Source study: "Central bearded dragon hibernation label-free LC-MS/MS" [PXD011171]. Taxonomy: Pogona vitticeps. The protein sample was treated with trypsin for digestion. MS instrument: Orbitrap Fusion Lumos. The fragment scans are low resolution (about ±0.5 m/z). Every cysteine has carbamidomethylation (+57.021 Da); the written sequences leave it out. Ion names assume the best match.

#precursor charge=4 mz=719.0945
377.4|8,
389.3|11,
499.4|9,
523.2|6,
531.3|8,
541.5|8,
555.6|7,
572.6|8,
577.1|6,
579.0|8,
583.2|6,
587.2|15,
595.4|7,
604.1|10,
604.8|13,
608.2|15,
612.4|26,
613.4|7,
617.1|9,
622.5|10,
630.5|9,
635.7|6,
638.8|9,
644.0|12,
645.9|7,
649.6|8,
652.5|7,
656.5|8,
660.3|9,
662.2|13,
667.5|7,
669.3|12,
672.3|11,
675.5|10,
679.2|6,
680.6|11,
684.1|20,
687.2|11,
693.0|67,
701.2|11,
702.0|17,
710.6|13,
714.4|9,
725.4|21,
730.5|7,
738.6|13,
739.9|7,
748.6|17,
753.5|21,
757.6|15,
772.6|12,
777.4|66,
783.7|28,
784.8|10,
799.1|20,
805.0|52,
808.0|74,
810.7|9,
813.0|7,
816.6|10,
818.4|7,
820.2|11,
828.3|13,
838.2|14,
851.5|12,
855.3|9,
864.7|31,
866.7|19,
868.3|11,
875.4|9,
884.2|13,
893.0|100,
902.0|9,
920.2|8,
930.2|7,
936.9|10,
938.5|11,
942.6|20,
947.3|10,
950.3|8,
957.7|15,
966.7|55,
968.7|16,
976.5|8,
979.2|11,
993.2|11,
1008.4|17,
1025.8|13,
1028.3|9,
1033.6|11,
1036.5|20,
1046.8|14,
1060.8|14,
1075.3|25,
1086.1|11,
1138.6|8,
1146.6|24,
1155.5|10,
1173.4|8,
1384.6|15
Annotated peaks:
y(7)	777.4
y(10) +GSD	1036.5
y(11) +H	1173.4
y(13) +PN	1384.6
y(13)++	693.0
y(14)++ +E	757.6
y(15)++ +T	808.0
y(16)++ +L	864.7
y(17)++ +G	893.0
y(18)++ +F	966.7
y(19)++ +C	1046.8
y(20)++ +G	1075.3
b(5)	499.4
b(6) +I	612.4
b(7) +I	725.4
b(9) +GC	942.6
b(11) +FG	1146.6
b(12)++ +L	630.5
y(8)-NH3	875.4
y(11)-H2O	1155.5
b(6)-NH3	595.4
b(6) iso1	613.4
ID: LAKGEIIGCFGLTEPNHGSDPGSMETR
P(correct): 99%
Mods: only the fixed ones; Error: +0.2 ppm; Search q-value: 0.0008; Source protein: Glutaryl-CoA dehydrogenase, mitochondrial (GCDH, A0ABM5FQI7); Protein positions: 172-198; Taxon: Pogona vitticeps; Measured neutral mass: 2872.349 Da; Order not fixed by the main ion series: L1-E5, P15-N16, G18-D20, P21-R27